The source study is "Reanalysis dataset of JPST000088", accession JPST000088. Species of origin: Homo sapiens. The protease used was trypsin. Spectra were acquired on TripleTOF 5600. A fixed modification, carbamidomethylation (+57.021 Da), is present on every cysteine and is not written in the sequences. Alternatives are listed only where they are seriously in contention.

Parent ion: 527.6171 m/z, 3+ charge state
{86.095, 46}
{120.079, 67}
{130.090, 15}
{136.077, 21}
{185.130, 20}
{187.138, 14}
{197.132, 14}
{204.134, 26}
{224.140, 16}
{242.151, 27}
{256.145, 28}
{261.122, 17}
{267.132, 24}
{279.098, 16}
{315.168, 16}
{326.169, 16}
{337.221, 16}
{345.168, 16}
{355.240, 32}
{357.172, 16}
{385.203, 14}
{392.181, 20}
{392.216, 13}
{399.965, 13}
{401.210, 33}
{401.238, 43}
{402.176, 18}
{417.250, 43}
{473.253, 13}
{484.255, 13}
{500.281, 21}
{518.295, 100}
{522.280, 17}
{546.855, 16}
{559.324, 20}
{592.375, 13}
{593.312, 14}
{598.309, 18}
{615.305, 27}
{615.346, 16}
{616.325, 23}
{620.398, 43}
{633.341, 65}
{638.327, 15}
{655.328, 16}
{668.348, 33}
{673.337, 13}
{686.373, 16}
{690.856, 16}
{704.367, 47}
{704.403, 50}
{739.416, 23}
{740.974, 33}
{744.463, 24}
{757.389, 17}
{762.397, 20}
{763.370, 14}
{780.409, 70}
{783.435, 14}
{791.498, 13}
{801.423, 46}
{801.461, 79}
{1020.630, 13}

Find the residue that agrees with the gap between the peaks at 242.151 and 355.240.
Taking the difference yields 113.089, in agreement with leucine or isoleucine (L/I), residue mass 113.084.

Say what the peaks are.
518.295 b(4) | 120.079 F immonium | 704.367 y(6) | 86.095 L/I immonium | 801.423 y(7) | 417.250 y(4) | 401.210 y(7)^2 | 355.240 b(3) | 242.151 b(2) | 615.305 b(5)-H2O | 204.134 y(2) | 136.077 Y immonium | 500.281 b(4)-H2O | 392.181 internal LYD | 762.397 b(6)-H2O | 402.176 internal WTN | 315.168 internal TNV | 224.140 b(2)-H2O | 337.221 b(3)-H2O | 686.373 y(6)-H2O | 763.370 b(6)-NH3 | 392.216 y(7)-H2O^2

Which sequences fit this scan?
1. QLLYDFPWTNVGK (prob. 0.99)

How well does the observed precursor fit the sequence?
m/z calculated: 527.6084. Resulting error: +16.4 ppm.

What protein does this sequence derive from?
FERM domain-containing protein 6 (FRMD6, Q96NE9), residues 267 to 279.

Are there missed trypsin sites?
Zero.